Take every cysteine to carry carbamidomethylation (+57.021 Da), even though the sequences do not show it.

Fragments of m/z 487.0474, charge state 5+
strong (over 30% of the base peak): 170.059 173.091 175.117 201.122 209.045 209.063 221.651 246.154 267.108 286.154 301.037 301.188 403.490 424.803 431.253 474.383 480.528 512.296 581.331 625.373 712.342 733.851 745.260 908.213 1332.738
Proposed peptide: VWGEGYALEEHALDVHIHSLR, 90%
Elemental formula: C110H163N31O32 | Calculated monoisotopic mass: 2430.2080 Da | Explained intensity: 29% | Taxon: Nitrospira moscoviensis | Residues whose order the peaks leave open: V1-W2, G3-D14, V15-H16, H18-L20
Matched peaks: y1 175.117 | b2 286.154 | y7(2+) 431.253 | y4 512.296 | y5 625.373

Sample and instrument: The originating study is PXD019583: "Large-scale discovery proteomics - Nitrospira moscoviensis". Sample species: Nitrospira moscoviensis. The digestion used trypsin. The measurements were made on Q Exactive.